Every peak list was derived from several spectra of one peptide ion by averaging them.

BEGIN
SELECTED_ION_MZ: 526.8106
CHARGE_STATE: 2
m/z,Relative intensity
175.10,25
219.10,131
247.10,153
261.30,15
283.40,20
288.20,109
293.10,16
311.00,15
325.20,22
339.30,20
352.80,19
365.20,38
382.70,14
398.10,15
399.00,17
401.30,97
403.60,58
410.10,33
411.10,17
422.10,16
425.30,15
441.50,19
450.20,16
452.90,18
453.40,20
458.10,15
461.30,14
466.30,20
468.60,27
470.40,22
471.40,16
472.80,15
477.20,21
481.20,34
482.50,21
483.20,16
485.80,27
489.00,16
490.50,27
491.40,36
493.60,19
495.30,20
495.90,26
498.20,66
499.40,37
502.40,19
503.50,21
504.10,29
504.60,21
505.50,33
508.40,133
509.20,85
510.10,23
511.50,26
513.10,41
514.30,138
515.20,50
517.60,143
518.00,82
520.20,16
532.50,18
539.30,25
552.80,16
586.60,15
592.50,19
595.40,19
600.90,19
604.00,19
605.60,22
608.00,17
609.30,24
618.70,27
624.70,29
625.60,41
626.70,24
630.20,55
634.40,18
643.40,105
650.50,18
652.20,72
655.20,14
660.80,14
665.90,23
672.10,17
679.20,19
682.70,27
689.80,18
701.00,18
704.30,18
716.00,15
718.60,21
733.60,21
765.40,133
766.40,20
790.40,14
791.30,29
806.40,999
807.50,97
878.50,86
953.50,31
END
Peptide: VFYELLLR
Estimated probability: 99%
Molecular formula: C52H81N11O12 | Bonds covered: 7 of 7 | Protein's organism: Schizosaccharomyces pombe | Order not fixed by the main ion series: none
Fragment annotation:
mz,ion
175.10,y1
288.20,y2
401.30,y3
514.30,y4
643.40,y5
806.40,y6
953.50,y7
247.10,b2
410.10,b3
539.30,b4
765.40,b6
878.50,b7
219.10,a2
517.60,p-H2O++
515.20,y4 isotope
766.40,b6 isotope
807.50,y6 isotope

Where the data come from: Organism(s): Schizosaccharomyces pombe. MS/MS fragmentation: CID. MS2 resolution: low (0.5 m/z tolerance).